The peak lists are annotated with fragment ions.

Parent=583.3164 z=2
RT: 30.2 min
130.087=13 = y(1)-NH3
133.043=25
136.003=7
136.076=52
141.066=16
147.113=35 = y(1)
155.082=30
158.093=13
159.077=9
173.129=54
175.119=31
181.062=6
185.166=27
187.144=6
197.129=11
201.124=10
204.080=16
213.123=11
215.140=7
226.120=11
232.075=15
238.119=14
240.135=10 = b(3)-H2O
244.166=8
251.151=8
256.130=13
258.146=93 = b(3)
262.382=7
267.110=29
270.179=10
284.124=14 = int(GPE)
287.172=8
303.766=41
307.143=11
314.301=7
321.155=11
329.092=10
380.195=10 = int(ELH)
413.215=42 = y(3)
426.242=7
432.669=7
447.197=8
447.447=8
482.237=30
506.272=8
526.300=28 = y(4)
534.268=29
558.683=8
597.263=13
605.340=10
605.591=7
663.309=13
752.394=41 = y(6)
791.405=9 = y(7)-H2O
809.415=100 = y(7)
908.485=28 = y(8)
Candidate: SGLVGPELHEK, 99%
Mods: none | Chemical formula: C51H84N14O17 | Calculated mass: 1164.6139 Da | Mass error: +3.7 ppm | Bond coverage: 6 of 10 | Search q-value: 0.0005 | Organism: Equus caballus | Observed mass: 1164.618 Da | Stretches of unproven order: S1-L3, P6-E7, H9-E10

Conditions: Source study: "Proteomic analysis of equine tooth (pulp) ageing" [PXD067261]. Sample species: Equus caballus. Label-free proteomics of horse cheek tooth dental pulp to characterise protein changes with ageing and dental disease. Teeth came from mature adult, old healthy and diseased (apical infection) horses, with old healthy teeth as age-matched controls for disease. Sample details: material: dental pulp of cheek tooth; extract: guanidine hydrochloride extract. Digestion: trypsin. These spectra were measured on Q Exactive HF.